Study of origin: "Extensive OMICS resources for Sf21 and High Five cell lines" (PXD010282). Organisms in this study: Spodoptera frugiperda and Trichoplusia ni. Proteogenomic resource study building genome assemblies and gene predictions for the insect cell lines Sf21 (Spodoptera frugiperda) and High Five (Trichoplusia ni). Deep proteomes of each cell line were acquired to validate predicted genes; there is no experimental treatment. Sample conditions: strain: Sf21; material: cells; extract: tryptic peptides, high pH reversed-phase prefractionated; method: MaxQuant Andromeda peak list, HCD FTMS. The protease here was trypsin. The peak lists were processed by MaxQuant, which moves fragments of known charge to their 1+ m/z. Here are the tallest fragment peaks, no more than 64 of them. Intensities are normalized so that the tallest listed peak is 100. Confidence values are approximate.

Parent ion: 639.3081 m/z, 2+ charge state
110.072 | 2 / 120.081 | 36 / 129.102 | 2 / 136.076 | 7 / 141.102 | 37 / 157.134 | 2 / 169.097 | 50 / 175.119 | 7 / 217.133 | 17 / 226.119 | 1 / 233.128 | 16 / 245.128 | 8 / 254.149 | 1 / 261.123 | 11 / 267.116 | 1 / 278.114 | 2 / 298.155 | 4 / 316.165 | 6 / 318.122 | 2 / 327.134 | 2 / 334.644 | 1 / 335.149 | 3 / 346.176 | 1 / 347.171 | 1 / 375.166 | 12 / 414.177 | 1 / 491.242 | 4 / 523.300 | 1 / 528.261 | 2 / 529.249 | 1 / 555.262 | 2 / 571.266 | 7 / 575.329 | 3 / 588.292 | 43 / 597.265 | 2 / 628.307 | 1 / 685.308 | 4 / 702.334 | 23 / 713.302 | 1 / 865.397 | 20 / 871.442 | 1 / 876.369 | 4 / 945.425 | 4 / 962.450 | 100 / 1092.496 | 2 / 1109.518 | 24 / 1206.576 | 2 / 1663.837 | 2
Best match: APFPYNPGVC(cam)R - confident
Chemical formula: C58H84N16O15S
Monoisotopic mass: 1276.6023 Da
Precursor mass error: -0.5 ppm
Backbone bonds with an ion: 9 of 10
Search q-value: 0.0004
Precursor neutral mass: 1276.602 Da
Order not fixed by the main ion series: G8-V9
Fragment matches: {"175.119": "y1", "335.149": "y2", "491.242": "y4", "588.292": "y5", "702.334": "y6", "865.397": "y7", "962.450": "y8", "1109.518": "y9", "555.262": "y9++", "1206.576": "y10", "169.097": "b2", "316.165": "b3", "318.122": "y2-NH3", "571.266": "y5-NH3", "685.308": "y6-NH3", "945.425": "y8-NH3", "1092.496": "y9-NH3", "298.155": "b3-H2O", "141.102": "a2", "217.133": "int PF-CO", "233.128": "int PY-CO", "245.128": "int PF", "254.149": "int PGV", "261.123": "int PY", "278.114": "int YN", "375.166": "int PYN", "414.177": "int PGVC(cam)", "628.307": "int PYNPGV", "120.081": "immonium F", "136.076": "immonium Y"}